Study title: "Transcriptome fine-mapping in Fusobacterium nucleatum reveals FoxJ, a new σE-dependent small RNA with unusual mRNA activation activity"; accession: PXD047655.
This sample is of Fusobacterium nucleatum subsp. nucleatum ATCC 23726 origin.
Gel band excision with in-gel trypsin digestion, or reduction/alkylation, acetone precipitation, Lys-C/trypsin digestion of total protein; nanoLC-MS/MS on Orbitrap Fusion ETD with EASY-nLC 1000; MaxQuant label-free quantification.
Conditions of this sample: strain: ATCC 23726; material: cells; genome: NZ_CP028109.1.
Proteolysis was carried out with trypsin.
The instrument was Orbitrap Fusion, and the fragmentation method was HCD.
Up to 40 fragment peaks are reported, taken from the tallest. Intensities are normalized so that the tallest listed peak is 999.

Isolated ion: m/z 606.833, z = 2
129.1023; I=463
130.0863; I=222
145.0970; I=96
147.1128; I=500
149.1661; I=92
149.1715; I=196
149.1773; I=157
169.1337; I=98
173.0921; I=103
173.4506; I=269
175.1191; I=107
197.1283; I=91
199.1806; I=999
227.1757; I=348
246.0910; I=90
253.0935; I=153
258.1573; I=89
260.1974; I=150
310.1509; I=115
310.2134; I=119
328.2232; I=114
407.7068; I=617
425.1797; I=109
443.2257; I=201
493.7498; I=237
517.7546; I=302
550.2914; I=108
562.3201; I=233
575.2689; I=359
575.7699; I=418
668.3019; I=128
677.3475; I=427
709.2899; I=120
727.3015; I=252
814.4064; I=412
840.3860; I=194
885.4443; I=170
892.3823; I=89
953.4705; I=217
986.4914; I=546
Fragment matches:
mz,ion
147.1128,y1
260.1974,y2
562.3201,y5
677.3475,y6
814.4064,y7
407.7068,y7++
885.4443,y8
443.2257,y8++
986.4914,y9
493.7498,y9++
550.2914,y10++
227.1757,b2
328.2232,b3
953.4705,b9
129.1023,y1-H2O
130.0863,y1-NH3
310.2134,b3-H2O
199.1806,a2
145.0970,internal-TA-CO
173.0921,internal-TA
253.0935,internal-HD
310.1509,internal-TAH
425.1797,internal-TAHD
Peptide call: LITAHDSTNIK
Confidence: 99%
Formula: C52H89N15O18
Backbone bonds with an ion: 8 of 10
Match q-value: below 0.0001
Source protein: Autotransporter beta-domain protein (HMPREF0397_0488, D5RBA3)
Location: 686-696
Measured neutral mass: 1211.651 Da
Stretches of unproven order: S7-N9